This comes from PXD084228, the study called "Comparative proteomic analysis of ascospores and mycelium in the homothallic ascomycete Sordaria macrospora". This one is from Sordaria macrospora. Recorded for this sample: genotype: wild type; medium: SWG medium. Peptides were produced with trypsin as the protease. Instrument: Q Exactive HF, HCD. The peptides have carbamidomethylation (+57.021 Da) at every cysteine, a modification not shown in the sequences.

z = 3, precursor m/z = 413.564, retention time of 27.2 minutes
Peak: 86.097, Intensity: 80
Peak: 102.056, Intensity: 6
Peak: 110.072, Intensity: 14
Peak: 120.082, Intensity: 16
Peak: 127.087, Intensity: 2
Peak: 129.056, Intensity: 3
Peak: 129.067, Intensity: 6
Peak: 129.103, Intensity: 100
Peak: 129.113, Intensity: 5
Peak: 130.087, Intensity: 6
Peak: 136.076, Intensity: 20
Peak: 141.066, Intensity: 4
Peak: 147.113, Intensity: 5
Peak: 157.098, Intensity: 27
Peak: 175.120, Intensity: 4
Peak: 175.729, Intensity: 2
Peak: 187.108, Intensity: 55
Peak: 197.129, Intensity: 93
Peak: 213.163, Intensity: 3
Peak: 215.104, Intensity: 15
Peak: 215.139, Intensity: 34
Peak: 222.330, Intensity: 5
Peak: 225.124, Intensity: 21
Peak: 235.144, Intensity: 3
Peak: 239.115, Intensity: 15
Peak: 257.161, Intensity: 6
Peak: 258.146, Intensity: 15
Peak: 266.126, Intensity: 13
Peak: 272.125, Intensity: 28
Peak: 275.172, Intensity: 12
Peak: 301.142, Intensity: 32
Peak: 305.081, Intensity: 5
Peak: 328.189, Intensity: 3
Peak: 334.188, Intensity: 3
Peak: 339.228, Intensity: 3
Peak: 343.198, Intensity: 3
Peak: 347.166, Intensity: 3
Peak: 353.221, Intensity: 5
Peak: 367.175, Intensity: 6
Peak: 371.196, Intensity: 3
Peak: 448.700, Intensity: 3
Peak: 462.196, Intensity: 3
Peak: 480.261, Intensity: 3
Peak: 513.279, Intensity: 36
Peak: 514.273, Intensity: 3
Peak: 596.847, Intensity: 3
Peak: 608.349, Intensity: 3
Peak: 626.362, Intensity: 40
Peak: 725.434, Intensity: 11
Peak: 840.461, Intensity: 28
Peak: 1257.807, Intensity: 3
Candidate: ELGVDVLTHQK - 0.99
Modifications: none | Share of listed intensity explained: 56% | Bond coverage: 6 of 10 | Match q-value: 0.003 | Protein: Isocitrate lyase (SMACR_05989, A0A8S8ZY88) | Residues: 442-452 | Neutral mass: 1237.670 Da | Residues whose order the peaks leave open: E1-V4, T8-H9
Matched peaks:
86.10: immonium L/I
102.06: a1+
110.07: immonium H
129.10: y1-H2O+
130.09: y1-NH3+
147.11: y1+
215.14: a2+
225.12: b2-H2O+
257.16: y2-H2O+
258.15: y2-NH3+
272.13: GVD internal
275.17: y2+
328.19: DVL internal
367.18: THQ internal
371.20: GVDV internal
480.26: LTHQ internal
513.28: y4+
608.35: y5-H2O+
626.36: y5+
725.43: y6+
840.46: y7+